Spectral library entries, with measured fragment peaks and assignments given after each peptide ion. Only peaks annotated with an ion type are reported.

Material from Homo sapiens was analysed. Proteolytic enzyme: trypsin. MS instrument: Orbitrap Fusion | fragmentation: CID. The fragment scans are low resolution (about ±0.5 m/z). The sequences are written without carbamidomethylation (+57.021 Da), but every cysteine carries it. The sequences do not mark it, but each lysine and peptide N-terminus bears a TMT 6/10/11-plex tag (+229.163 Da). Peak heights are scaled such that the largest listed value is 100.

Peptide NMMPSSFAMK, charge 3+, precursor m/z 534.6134
363.17 7 y4^2
376.27 73 y1
377.19 13 y1+i
439.39 5 b6^2
475.24 6 b2
498.86 24 y7^2
503.85 100 b7-H2O^2
507.27 79 y2
508.28 17 y2+i
512.89 60 b7^2
528.91 9 prec-H2O^3
548.43 96 b8^2
560.23 8 y3-H2O
578.39 38 y3
606.16 18 b3
613.86 36 b9^2
Assignment confidence: 0.99

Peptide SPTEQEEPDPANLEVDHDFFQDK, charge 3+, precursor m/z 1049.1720
376.24 10 y1
583.30 8 y7^2
644.30 5 b4
690.45 5 y9^2
766.38 11 y4
819.24 6 b13^2
868.51 5 y12^2
901.19 9 b6
913.31 16 y5
914.46 8 y5+i
943.64 17 y22^3 or y14-H2O^2
952.35 100 y14^2
1028.41 24 y6
1030.06 25 b7
1030.91 18 b7+i
1116.88 16 b18^2
1122.79 4 y17^2
1165.25 11 y7
1242.25 92 b9
1243.30 21 b9+i
1280.29 11 y8
1281.32 6 y8+i
1379.53 9 y9
1385.75 22 b22^2
1410.58 5 b11
1414.90 5 y22^2
1508.74 7 y10
1509.62 5 y10+i
Assignment confidence: 0.99

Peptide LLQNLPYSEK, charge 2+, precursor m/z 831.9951
343.19 14 b1
376.31 15 y1
456.28 9 b2
505.39 5 y2
556.17 5 a3
584.34 15 b3
592.28 9 y3
698.35 37 b4
755.30 5 y4
793.55 6 b5-H2O
811.46 62 b5
823.25 32 prec-H2O^2
852.47 100 y5
1071.37 6 b7
1207.34 11 y8
1320.50 11 y9
Assignment confidence: 0.99